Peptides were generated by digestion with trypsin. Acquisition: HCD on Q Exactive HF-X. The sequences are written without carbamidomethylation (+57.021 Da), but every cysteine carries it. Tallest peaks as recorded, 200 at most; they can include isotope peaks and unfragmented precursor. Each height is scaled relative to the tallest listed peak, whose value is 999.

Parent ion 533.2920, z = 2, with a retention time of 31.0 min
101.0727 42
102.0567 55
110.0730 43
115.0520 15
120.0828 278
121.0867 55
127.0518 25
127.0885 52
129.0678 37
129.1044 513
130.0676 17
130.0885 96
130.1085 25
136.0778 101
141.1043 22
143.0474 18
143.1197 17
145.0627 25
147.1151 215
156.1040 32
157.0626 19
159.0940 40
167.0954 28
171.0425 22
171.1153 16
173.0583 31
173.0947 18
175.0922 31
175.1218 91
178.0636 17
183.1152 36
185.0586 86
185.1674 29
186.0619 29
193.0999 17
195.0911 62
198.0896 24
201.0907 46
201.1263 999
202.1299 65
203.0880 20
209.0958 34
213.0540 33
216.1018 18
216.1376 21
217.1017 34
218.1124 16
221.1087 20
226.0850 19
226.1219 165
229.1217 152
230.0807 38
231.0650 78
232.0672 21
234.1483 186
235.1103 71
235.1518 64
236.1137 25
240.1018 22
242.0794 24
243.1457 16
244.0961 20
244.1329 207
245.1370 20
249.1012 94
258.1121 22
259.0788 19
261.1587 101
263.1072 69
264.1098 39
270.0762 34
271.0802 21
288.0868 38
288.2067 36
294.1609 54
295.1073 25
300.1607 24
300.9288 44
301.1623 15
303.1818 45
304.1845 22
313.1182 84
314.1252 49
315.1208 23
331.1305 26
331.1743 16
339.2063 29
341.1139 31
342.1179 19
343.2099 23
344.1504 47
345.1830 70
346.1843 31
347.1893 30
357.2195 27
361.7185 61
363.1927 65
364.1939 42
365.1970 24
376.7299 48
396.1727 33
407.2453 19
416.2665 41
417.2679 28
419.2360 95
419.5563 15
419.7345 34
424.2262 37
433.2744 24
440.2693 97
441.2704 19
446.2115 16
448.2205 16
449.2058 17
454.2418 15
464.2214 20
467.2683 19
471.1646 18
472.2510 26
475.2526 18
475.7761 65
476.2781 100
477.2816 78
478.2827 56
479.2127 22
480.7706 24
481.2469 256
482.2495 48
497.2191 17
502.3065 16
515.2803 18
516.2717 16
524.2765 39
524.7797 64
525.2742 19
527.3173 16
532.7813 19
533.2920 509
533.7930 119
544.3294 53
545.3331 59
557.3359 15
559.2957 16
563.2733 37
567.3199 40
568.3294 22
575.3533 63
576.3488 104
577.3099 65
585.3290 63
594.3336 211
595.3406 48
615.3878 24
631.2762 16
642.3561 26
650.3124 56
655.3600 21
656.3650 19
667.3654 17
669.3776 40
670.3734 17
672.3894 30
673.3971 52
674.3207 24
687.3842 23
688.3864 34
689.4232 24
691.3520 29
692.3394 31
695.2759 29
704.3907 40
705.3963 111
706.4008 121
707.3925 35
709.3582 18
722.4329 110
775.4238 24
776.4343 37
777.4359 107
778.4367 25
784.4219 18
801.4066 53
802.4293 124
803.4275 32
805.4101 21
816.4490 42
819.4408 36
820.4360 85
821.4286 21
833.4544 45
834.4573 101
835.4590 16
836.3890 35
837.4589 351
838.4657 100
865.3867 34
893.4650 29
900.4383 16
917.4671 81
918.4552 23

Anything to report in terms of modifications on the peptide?
No modifications to list.

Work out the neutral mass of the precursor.
1064.569 Da, the result of (m/z minus 1.00728) times 2.

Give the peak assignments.
y1-H2O (129.1044) | y1-NH3 (130.0885) | y1-H2O iso1 (130.1085) | imm(Y) (136.0778) | int IG-CO (143.1197) | y1 (147.1151) | int IG (171.1153) | a2 (201.1263) | a2 iso1 (202.1299) | b2 (229.1217) | y2-NH3 (244.1329) | y2-NH3 iso1 (245.1370) | y2 (261.1587) | b3 (344.1504) | int IDK (357.2195) | y6++ (361.7185) | y7++ (419.2360) | y7++ iso1 (419.7345) | y3 (424.2262) | y4-NH3 (464.2214) | b4 (472.2510) | y8++ (475.7761) | y4 (481.2469) | y4 iso1 (482.2495) | precursor-NH3++ (524.7797) | precursor++ (533.2920) | precursor++ iso1 (533.7930) | a5 (557.3359) | b5-H2O (567.3199) | y5-NH3 (577.3099) | b5 (585.3290) | y5 (594.3336) | y5 iso1 (595.3406) | b6 (642.3561) | y6 (722.4329) | y7-H2O (819.4408) | y7-NH3 (820.4360) | y7 (837.4589) | y7 iso1 (838.4657)

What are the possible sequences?
DIDKIGYNK
Certainty: 0.99
Could also be: none